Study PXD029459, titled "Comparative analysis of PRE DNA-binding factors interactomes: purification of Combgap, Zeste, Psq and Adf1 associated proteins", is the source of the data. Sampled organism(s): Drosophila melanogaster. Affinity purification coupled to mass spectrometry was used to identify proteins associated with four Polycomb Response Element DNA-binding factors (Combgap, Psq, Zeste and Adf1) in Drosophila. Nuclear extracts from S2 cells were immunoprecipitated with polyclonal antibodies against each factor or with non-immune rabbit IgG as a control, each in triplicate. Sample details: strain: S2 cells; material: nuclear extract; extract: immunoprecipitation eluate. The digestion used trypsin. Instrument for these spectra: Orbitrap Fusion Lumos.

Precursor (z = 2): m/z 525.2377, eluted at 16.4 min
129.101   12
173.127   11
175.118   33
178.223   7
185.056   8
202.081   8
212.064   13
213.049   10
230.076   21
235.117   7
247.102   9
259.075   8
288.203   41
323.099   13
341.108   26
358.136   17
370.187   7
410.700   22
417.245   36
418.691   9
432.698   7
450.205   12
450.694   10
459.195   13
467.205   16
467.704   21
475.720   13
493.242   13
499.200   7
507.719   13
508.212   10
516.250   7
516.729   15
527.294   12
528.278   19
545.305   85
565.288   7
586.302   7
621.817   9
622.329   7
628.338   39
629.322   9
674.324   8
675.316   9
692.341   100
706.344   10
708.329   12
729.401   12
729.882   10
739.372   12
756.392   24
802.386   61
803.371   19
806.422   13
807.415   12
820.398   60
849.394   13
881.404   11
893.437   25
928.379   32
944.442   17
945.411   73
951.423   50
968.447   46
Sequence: DNQM(+15.99)QELR
Match probability: 99%
Other possibilities: none in contention
Modified residues: oxidation on M4
Precursor error: +0.1 ppm
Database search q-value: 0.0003
Protein match: Ataxin-2 homolog (Atx2, Q8SWR8)
Neutral mass: 1048.461 Da
Order not shown by the fragments: D1-N2
Assignments:
175.118 y1
288.203 y2
417.245 y3
545.305 y4
692.341 y5
820.398 y6
410.700 y6++
230.076 b2
358.136 b3
527.294 y4-H2O
528.278 y4-NH3
628.338 y5-CH4SO
674.324 y5-H2O
675.316 y5-NH3
802.386 y6-H2O
803.371 y6-NH3
212.064 b2-H2O
213.049 b2-NH3
341.108 b3-NH3
202.081 a2
516.729 p-NH3++